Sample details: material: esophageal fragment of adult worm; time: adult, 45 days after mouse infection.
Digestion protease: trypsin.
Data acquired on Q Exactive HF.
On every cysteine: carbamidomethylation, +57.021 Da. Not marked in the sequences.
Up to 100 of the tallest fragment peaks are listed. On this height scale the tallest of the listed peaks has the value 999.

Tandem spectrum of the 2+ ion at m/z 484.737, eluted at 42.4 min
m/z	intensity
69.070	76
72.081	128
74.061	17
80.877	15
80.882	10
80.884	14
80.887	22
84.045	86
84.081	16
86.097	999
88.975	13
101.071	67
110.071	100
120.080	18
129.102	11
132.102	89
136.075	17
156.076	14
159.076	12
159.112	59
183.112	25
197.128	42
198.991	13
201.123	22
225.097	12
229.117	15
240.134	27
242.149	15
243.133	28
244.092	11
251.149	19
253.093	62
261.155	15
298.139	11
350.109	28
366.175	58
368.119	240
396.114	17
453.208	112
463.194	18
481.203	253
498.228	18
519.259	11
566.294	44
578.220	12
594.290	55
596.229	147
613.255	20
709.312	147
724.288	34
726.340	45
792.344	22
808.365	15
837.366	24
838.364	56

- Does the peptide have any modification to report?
  None to report.

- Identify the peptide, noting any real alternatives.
  IDDHIDQI (98%)

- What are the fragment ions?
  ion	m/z
Q-NH3 immonium	84.045
L/I immonium	86.097
Q immonium	101.071
H immonium	110.071
y1	132.102
a2	201.123
DH-CO internal	225.097
b2	229.117
y2-H2O	242.149
y2-NH3	243.133
DQ internal	244.092
HI internal	251.149
DH internal	253.093
DHI internal	366.175
DDH internal	368.119
a4	453.208
b4-H2O	463.194
b4	481.203
a5	566.294
b5	594.290
b6	709.312
b7	837.366

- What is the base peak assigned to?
  Assignment for m/z 86.097: L/I immonium, i.e. the immonium ion of leucine or isoleucine.